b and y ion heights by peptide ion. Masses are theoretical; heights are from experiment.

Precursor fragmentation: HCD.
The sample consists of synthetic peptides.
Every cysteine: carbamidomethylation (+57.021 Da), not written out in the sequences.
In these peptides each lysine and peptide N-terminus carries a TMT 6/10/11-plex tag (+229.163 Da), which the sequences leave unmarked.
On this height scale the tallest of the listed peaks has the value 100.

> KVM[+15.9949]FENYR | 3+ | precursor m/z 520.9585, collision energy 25
693.878|100.0 "b7²⁺"
612.347|99.0 "b6²⁺"
555.325|83.0 "b5²⁺"
175.119|70.0 "y1"
294.218|51.0 "b1²⁺"
452.225|51.0 "y3"
417.270|44.0 "b3²⁺"
343.752|43.0 "b2²⁺"
728.336|27.0 "y5"
490.804|20.0 "b4²⁺"
974.440|14.0 "y7"
875.372|11.0 "y6"
338.182|10.0 "y2"

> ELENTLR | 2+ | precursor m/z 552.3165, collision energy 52
175.119|100.0 "y1"
359.213|82.0 "b1"
601.339|39.0 "b3"
472.297|38.0 "b2"
715.382|19.0 "b4"
288.203|14.0 "y2"
503.294|9.0 "y4"
389.251|5.0 "y3"
745.420|5.0 "y6"
632.336|1.0 "y5"
816.430|1.0 "b5"

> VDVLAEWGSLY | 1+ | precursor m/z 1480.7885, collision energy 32
856.498|100.0 "b6"
543.334|73.0 "b3"
727.455|54.0 "b5"
656.418|38.0 "b4"
1042.577|31.0 "b7"
1099.599|29.0 "b8"
1186.631|29.0 "b9"
329.239|16.0 "b1"
1299.715|11.0 "b10"
625.298|2.0 "y5"

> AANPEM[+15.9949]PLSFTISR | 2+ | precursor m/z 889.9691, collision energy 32
486.287|100.0 "b3"
372.244|50.0 "b2"
301.207|45.8 "b1"
712.383|29.2 "b5"
920.520|25.0 "y8"
175.119|20.8 "y1"
859.418|12.5 "b6"
1293.651|8.3 "y11"
262.151|4.2 "y2"
375.235|4.2 "y3"
476.283|4.2 "y4"
623.351|4.2 "y5"
710.383|4.2 "y6"

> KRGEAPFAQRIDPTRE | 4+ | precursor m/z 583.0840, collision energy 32
610.025|100.0 "b12³⁺"
502.262|49.0 "y4"
465.300|5.0 "b4²⁺"
533.988|5.0 "b10³⁺"
148.060|4.0 "y1"
658.398|4.0 "b8²⁺"
676.058|4.0 "b14³⁺"
622.879|3.0 "b7²⁺"
722.427|3.0 "b9²⁺"
372.268|2.0 "b2²⁺"
439.268|2.0 "b8³⁺"
481.954|2.0 "b9³⁺"
500.819|2.0 "b5²⁺"
617.289|2.0 "y5"
730.373|2.0 "y6"
366.566|1.0 "b6³⁺"
415.589|1.0 "b7³⁺"
700.868|1.0 "y12²⁺"
793.900|1.0 "y14²⁺"

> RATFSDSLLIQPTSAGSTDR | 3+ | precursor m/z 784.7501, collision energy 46
454.245|100.0 "b6²⁺"
175.119|48.0 "y1"
497.761|47.0 "b7²⁺"
907.484|47.0 "b6"
891.417|32.0 "y9"
994.516|20.0 "b7"
554.303|17.0 "b8²⁺"
794.364|13.0 "y8"
693.316|11.0 "y7"
268.127|10.0 "y5²⁺"
535.247|10.0 "y5"
1107.600|10.0 "b8"
606.284|8.0 "y6"
386.271|7.0 "b1"
396.732|6.0 "b5²⁺"
290.146|4.0 "y2"
610.845|4.0 "b9²⁺"
792.457|4.0 "b5"
478.226|3.0 "y4"
1019.475|3.0 "y10"
1220.684|3.0 "b9"
279.682|2.0 "b3²⁺"
353.216|2.0 "b4²⁺"
391.194|2.0 "y3"
909.502|2.0 "b15²⁺"
1132.559|2.0 "y11"
457.308|1.0 "b2"
1089.566|1.0 "b19²⁺"